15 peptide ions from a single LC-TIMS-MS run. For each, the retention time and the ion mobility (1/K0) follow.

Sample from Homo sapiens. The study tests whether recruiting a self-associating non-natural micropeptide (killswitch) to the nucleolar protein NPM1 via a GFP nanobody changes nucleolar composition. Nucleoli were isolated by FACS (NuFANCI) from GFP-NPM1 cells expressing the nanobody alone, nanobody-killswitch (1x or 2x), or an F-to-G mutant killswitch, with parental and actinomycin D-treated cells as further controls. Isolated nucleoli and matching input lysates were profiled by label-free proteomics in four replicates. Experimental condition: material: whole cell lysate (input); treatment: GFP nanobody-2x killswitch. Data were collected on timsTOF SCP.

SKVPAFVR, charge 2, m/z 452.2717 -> 1/K0 0.812, RT 20.2 min
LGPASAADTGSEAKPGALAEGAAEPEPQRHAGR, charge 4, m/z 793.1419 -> 1/K0 1.030, RT 23.6 min
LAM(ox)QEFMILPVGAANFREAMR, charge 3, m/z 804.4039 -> 1/K0 1.084, RT 52.2 min
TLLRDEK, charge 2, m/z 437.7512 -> 1/K0 0.807, RT 12.6 min
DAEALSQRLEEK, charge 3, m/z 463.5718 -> 1/K0 0.733, RT 22.9 min
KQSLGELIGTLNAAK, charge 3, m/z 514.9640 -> 1/K0 0.838, RT 39.8 min
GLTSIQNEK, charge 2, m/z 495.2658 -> 1/K0 0.837, RT 16.7 min
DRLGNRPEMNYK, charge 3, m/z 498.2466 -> 1/K0 0.790, RT 16.0 min
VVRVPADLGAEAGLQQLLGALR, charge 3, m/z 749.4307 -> 1/K0 0.930, RT 59.8 min
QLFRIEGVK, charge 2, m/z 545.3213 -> 1/K0 0.883, RT 30.6 min
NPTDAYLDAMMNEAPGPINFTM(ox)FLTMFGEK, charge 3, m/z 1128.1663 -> 1/K0 1.125, RT 64.1 min
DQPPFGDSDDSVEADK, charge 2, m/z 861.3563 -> 1/K0 1.052, RT 24.4 min
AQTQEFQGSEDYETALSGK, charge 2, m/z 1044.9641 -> 1/K0 1.173, RT 30.6 min
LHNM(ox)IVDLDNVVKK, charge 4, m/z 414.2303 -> 1/K0 0.715, RT 30.7 min
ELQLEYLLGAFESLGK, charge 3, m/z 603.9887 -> 1/K0 0.861, RT 63.8 min